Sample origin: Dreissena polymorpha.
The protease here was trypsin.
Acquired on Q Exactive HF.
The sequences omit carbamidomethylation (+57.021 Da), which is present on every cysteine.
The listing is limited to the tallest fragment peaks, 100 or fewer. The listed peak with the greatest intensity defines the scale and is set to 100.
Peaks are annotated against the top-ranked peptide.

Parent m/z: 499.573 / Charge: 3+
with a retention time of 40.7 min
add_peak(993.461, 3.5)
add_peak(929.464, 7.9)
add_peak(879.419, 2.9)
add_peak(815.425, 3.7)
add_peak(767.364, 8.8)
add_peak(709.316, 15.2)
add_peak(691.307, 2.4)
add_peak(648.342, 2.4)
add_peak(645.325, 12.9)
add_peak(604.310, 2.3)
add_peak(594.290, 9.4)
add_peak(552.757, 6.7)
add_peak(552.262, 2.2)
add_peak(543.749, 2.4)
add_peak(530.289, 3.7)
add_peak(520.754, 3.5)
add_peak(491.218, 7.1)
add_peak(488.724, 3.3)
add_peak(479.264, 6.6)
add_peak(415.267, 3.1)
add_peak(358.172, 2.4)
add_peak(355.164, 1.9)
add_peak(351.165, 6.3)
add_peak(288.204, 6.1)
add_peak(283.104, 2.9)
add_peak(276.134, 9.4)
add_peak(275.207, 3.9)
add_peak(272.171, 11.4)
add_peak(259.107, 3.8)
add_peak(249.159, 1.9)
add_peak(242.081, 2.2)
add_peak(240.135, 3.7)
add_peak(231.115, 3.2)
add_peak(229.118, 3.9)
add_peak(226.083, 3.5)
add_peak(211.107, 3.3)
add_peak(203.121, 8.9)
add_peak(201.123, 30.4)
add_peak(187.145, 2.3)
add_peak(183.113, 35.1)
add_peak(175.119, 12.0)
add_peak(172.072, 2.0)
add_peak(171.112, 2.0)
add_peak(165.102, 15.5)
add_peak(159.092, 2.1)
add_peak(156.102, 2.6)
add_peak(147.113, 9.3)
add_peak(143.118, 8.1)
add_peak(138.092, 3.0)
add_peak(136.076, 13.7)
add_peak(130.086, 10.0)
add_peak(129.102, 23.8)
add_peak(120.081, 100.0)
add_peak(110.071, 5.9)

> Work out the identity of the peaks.
y1 = 147.113; y2 = 275.207; y4 = 479.264; y4^2 = 240.135; y5 = 594.290; y6 = 709.316; y6^2 = 355.164; y8 = 879.419; y9 = 993.461; b2 = 229.118; y1-H2O = 129.102; y1-NH3 = 130.086; y4-CH4SO = 415.267; y5-CH4SO = 530.289; y6-H2O = 691.307; y8-CH4SO = 815.425; y9-CH4SO = 929.464; y9-NH3^2 = 488.724; y10-H2O^2 = 552.262; y10-NH3^2 = 552.757; b2-H2O = 211.107; b3-H2O = 358.172; a2 = 201.123; internal GL-CO = 143.118; internal GL = 171.112; internal NG = 172.072; internal FQ = 276.134; F immonium = 120.081

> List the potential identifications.
EVFQNGLDDGM[Oxidation]KK
Reliability: confident